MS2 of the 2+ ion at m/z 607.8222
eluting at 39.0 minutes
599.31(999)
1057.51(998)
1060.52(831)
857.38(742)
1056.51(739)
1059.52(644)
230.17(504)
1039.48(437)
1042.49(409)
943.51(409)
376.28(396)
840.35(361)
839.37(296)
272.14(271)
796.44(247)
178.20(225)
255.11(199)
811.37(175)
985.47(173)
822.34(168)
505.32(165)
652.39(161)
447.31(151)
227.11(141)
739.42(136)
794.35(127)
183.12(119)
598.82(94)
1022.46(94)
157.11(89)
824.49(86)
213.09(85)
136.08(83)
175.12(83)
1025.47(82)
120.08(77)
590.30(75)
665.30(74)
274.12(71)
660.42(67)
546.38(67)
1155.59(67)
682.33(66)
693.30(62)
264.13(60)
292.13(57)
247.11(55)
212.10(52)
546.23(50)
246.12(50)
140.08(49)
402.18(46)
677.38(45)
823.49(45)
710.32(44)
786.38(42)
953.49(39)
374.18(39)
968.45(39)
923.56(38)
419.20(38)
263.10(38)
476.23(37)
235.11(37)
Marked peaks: y1 at 376.28; y2 at 505.32; y3 at 652.39; y4 at 739.42; y5 at 796.44; y6 at 943.51; b2 at 272.14; b3 at 419.20; b4 at 476.23; b6 at 710.32; b7 at 839.37; b2-NH3 at 255.11; b3-NH3 at 402.18; b5-NH3 at 546.23; b6-NH3 at 693.30; b7-NH3 at 822.34; a6 at 682.33; a7 at 811.37; p-H2O++ at 598.82; p-NH3++ at 599.31; internal FGS-H2O at 274.12; internal FGS at 292.13; imm(F) at 120.08; intact tag at 230.17
Peptide call: RDFGSFEK(tmt), 99%
Molecular formula: C52[13C]4H84N13[15N]O16
Error: +0.3 ppm
Backbone bonds with an ion: 6 of 7
Protein: Superoxide dismutase [Mn], mitochondrial (Sod2, P09671)
Species: Mus musculus
Precursor neutral mass: 1213.630 Da
Order not fixed by the main ion series: R1-D2

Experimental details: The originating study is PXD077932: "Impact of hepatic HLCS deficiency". This sample is of Mus musculus origin. Conditions of this sample: run type: fraction series; material: liver; genotype: Hlcs floxed; time: 24 h fasted; tmt mix: eGFP-injected control and iCre-injected Hlcs liver knockout; fraction: 18. The proteins underwent trypsin digestion. The measurements used Orbitrap Fusion Lumos as the mass spectrometer and HCD for fragmentation.